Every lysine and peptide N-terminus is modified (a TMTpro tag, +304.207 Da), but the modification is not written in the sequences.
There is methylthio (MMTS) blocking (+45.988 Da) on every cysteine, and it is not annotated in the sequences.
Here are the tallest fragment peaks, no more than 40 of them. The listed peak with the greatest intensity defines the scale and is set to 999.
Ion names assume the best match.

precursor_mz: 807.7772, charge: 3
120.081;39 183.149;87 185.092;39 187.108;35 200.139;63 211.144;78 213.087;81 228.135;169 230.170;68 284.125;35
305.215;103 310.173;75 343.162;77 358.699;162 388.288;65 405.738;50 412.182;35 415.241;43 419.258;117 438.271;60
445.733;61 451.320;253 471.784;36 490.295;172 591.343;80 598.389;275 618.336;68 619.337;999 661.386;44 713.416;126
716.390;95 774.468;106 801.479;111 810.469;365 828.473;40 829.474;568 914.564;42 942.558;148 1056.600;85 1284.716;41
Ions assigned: 451.320 is y1, 598.389 is y2, 713.416 is y3, 810.469 is y4, 405.738 is y4²⁺, 419.258 is b1, 490.295 is b2, 619.337 is b3, 716.390 is b4, 829.474 is b5, 942.558 is b6, 1056.600 is b7, 1284.716 is b9, 591.343 is a3, 801.479 is a5, 914.564 is a6, 183.149 is internal PL-CO, 185.092 is internal PD-CO, 200.139 is internal IN-CO, 211.144 is internal PL, 213.087 is internal PD, 228.135 is internal IN, 343.162 is internal NLD, 438.271 is internal PLIN, 120.081 is F immonium, 305.215 is tag ion
Sequences that fit:
1) NAEPLINLDVNNPDFK (prob. 0.99)
PTMs: only the fixed ones | Formula: C96[13C]14H175N23[15N]4O33 | Calculated monoisotopic mass: 2420.3197 Da | Intensity explained: 83% | Cleavages seen: 12 of 15 | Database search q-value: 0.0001 | Protein: RNA transcription, translation and transport factor protein (RTRAF, Q9Y224) | Protein positions: 116-131 | Residues the ladder does not order: L8-D9, V10-N12

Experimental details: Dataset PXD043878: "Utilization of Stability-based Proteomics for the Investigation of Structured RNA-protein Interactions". Species: Homo sapiens. Recorded for this sample: strain: LNCaP; material: nuclear lysate. The protease here was trypsin. Setup: Orbitrap Exploris 480, HCD.